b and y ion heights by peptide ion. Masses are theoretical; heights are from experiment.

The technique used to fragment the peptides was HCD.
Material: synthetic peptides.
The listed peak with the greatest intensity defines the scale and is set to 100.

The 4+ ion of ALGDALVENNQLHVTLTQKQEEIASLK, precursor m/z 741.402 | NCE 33
147.113	32	y(1)
185.128	100	b(2)
242.150	20	b(3)
260.197	19	y(2)
347.229	32	y(3)
357.177	75	b(4)
418.266	36	y(4)
428.214	27	b(5)
523.298	20	y(9) 2+
531.350	19	y(5)
541.298	9	b(6)
575.656	5	y(15) 3+
637.851	11	y(11) 2+
660.393	15	y(6)
688.352	4	b(13) 2+
732.066	12	y(19) 3+
744.917	12	y(13) 2+
769.409	25	b(8)
775.080	12	y(20) 3+
789.435	34	y(7)
794.451	13	y(14) 2+
808.103	19	y(21) 3+
811.419	5	b(22) 3+
845.797	4	y(22) 3+
862.981	33	y(15) 2+
883.452	4	b(9)
917.494	44	y(8)
919.523	29	y(16) 2+
983.552	5	y(17) 2+
1040.573	10	y(18) 2+
1045.589	27	y(9)
1097.595	17	y(19) 2+
1162.116	49	y(20) 2+
1173.647	9	y(10)
1211.651	30	y(21) 2+
1274.695	20	y(11)
1387.779	8	y(12)
1488.827	31	y(13)
1587.895	10	y(14)
1724.954	5	y(15)

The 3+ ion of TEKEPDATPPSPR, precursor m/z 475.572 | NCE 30
175.119	3	y(1)
228.632	6	y(4) 2+
231.098	10	b(2)
272.172	3	y(2)
277.158	80	y(5) 2+
350.661	5	b(6) 2+
359.193	7	b(3)
386.180	5	b(7) 2+
436.703	4	b(8) 2+
456.257	66	y(4)
469.241	2	y(9) 2+
488.235	8	b(4)
553.309	100	y(5)
654.357	4	y(6)
700.315	5	b(6)
771.352	14	b(7)
872.400	6	b(8)

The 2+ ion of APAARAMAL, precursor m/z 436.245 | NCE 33
132.102	22	y(1)
169.097	17	b(2)
203.139	11	y(2)
234.140	2	b(5) 2+
240.134	4	b(3)
335.179	15	b(7) 2+
400.726	38	y(8) 2+
467.272	4	b(5)
538.310	3	b(6)
561.318	4	y(5)
632.355	31	y(6)
669.350	25	b(7)
703.392	100	y(7)
740.387	8	b(8)
800.445	21	y(8)

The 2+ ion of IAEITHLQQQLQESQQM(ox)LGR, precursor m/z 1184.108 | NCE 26
665.362	33	b(6)
778.446	100	b(7)
835.409	67	y(7)
906.504	67	b(8)
920.460	33	y(15) 2+
970.984	33	y(16) 2+
1092.510	67	y(9)
1162.621	33	b(10)
1589.770	33	y(13)
1702.854	33	y(14)

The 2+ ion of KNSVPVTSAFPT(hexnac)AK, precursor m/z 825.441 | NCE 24
147.113	5	y(1)
218.150	8	y(2)
243.145	5	b(2)
429.246	100	b(4)
704.372	72	y(12) 2+
726.414	6	b(7)
1025.515	8	y(8)
1031.552	30	b(10)
1407.737	7	y(12)
1521.780	23	y(13)

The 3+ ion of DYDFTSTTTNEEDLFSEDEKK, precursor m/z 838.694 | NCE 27
147.113	5	y(1)
275.208	7	y(2)
279.098	57	b(2)
394.124	100	b(3)
404.250	8	y(3)
519.277	9	y(4)
541.193	9	b(4)
555.769	2	y(9) 2+
620.291	1	y(10) 2+
642.241	10	b(5)
648.320	6	y(5)
729.273	1	b(6)
735.352	23	y(6)
741.833	6	y(12) 2+
792.357	15	y(13) 2+
842.881	24	y(14) 2+
882.420	20	y(7)
893.405	28	y(15) 2+
936.921	72	y(16) 2+
987.445	90	y(17) 2+
995.504	12	y(8)
1060.979	41	y(18) 2+
1110.531	17	y(9)
1118.492	59	y(19) 2+
1239.574	10	y(10)
1368.617	6	y(11)
1482.659	8	y(12)
1583.707	5	y(13)
1684.755	4	y(14)

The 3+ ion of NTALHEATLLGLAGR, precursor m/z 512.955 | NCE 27
208.634	2	y(4) 2+
216.098	6	b(2)
232.140	5	y(2)
293.687	7	y(6) 2+
303.178	15	y(3)
416.262	14	y(4)
419.706	3	b(8) 2+
473.283	100	y(5)
476.248	4	b(9) 2+
537.278	1	b(5)
561.301	1	b(11) 2+
569.322	5	y(11) 2+
586.367	34	y(6)
625.864	1	y(12) 2+
661.383	11	y(13) 2+
666.321	3	b(6)
699.451	4	y(7)
711.907	4	y(14) 2+
737.358	5	b(7)
800.499	3	y(8)
838.405	20	b(8)
871.536	1	y(9)
951.489	19	b(9)
1000.579	2	y(10)
1121.595	5	b(11)

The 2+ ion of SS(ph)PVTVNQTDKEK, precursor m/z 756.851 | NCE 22
147.113	4	y(1)
276.155	2	y(2)
404.250	9	y(3)
451.159	12	b(4)
519.277	3	y(4)
552.207	2	b(5)
620.325	3	y(5)
629.836	100	y(11) 2+
713.335	2	y(12) 2+
862.427	17	y(7)
961.495	9	y(8)
1062.543	23	y(9)
1109.451	4	b(10)
1366.589	4	b(12)